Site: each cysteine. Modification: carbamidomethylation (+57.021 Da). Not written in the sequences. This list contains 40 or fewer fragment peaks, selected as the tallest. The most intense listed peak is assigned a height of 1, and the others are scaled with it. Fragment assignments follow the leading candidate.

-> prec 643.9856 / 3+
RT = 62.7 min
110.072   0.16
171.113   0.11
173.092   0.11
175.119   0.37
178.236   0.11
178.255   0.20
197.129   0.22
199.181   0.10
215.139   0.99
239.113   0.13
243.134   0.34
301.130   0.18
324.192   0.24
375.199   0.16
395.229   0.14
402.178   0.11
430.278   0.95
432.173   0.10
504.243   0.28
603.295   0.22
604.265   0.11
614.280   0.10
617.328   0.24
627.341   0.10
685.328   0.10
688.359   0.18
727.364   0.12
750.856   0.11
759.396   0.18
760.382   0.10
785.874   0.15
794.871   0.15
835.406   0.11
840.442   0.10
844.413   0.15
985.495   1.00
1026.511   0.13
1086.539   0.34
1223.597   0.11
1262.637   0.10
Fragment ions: 175.119 is y1 | 375.199 is y3 | 504.243 is y4 | 617.328 is y5 | 688.359 is y6 | 759.396 is y7 | 985.495 is y9 | 1086.539 is y10 | 1223.597 is y11 | 794.871 is y14++ | 243.134 is b2 | 844.413 is b7 | 603.295 is y11-H2O++ | 685.328 is y12-NH3++ | 750.856 is y13-NH3++ | 785.874 is y14-H2O++ | 835.406 is y15-H2O++ | 324.192 is b3-H2O | 395.229 is b4-H2O | 215.139 is a2 | 171.113 is int(VA) | 239.113 is int(HT) | 301.130 is int(YH) | 402.178 is int(YHT) | 432.173 is int(MYH) | 110.072 is Imm-H
Candidate: EIVAMYHTPEAALEAER
Reliability: almost certain, 99%
Theoretical neutral mass: 1928.9302 Da | Cleavages seen: 11 of 16 | Observed mass: 1928.935 Da

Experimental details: organism=Moorella thermoacetica ATCC 39073. Sample conditions: strain: ATCC 39073. Cleavage enzyme: trypsin. The instrument in this experiment was Orbitrap Fusion Lumos; ions were fragmented by HCD.